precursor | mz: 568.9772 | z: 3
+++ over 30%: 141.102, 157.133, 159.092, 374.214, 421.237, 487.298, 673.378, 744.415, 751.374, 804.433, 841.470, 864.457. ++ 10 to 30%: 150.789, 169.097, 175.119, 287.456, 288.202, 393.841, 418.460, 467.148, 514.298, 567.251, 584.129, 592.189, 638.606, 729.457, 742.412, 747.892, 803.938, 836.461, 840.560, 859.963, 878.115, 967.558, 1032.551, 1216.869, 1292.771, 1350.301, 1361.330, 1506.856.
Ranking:
1. ALLSGHDGIPAWLQAR, strong
Modified residues: none
Elemental formula: C77H121N23O21
Calculated mass: 1703.9107 Da
Mass error: -0.6 ppm
Intensity explained: 55%
Order not shown by the fragments: A1-G8, Q14-A15
Assignments: y1 (175.119), y3 (374.214), y4 (487.298), y5 (673.378), y6 (744.415), y7 (841.470), y7++ (421.237), b8 (751.374), b9 (864.457), b11 (1032.551), a2 (157.133), a9 (836.461), internal PA-CO (141.102), internal PA (169.097), imm W (159.092)

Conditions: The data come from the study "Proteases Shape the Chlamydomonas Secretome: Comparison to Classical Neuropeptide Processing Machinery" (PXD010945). The sample is from Chlamydomonas reinhardtii. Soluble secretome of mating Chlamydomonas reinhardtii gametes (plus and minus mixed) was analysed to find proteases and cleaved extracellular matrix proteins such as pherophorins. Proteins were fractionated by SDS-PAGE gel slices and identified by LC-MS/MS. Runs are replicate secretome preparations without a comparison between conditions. Experimental condition: material: soluble secretome of mating gametes; extract: SDS-PAGE gel slice, tryptic digest. The proteins were cleaved with trypsin. Source instrument: Orbitrap Fusion.